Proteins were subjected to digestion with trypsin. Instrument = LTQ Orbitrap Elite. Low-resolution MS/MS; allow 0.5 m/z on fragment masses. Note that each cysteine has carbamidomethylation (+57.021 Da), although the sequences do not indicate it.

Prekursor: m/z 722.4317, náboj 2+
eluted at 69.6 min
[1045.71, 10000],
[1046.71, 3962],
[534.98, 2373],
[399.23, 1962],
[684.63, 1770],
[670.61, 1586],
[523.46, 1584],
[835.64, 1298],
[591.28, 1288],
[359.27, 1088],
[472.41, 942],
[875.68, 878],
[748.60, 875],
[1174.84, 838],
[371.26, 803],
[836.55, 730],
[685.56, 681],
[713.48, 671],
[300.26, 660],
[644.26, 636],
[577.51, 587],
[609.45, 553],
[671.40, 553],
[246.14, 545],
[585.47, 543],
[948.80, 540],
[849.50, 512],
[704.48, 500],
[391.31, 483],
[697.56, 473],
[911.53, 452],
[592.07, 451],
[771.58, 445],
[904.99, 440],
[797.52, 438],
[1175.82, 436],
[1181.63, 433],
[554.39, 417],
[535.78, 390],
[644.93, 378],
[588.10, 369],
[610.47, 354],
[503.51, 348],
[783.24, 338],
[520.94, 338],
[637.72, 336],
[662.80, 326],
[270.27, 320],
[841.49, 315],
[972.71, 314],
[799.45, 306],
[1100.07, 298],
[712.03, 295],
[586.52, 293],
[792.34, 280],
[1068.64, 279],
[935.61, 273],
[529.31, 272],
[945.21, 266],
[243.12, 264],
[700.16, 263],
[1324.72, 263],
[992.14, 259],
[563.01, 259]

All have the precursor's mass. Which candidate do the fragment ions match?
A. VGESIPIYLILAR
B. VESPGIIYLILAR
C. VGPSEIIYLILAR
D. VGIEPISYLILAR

Option D, VGIEPISYLILAR.

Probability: 0.99
Peak assignments:
  246.14 y2
  359.27 y3
  472.41 y4
  585.47 y5
  748.60 y6
  835.64 y7
  948.80 y8
  1045.71 y9
  523.46 y9++
  1174.84 y10
  588.10 y10++
  270.27 b3
  399.23 b4
  609.45 b6
  972.71 b9
  591.28 b6-H2O
  841.49 b8-H2O
  371.26 a4
  836.55 y7 isotope
  1046.71 y9 isotope
  1175.82 y10 isotope